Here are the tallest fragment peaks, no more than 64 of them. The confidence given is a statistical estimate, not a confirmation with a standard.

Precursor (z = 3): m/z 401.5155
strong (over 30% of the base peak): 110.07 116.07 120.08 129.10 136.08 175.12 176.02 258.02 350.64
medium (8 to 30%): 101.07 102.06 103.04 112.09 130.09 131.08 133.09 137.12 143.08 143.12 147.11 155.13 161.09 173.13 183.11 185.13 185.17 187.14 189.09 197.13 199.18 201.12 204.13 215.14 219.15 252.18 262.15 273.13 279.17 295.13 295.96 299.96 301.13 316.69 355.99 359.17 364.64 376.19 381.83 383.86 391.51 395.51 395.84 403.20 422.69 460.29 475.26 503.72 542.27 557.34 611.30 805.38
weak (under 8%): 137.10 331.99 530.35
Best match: HYFIEVNSR and a calcium ion in place of two protons (+37.947 Da), position not fixed by the fragments
Probability correct: 50%
Lower-ranked matches: something unlisted (50%)
Measured neutral mass: 1201.525 Da
Identified fragments: 110.07 is imm. H; 112.09 is imm. R-17; 120.08 is imm. F; 136.08 is imm. Y; 175.12 is y1; 262.15 is y2; 273.13 is a2; 301.13 is b2; 359.17 is y3-17; 364.64 is b5^2; 376.19 is y3; 395.51 is prec-18^3; 395.84 is prec-17^3; 475.26 is y4

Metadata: The sample: organism: Homo sapiens; hepatitis C virus; strain: Huh7.5; material: cell lysate streptavidin pull-down; extract: biotinylated proteins, streptavidin enrichment, in-gel trypsin digest. The peptides result from digestion with trypsin. Acquired on Q Exactive with HCD.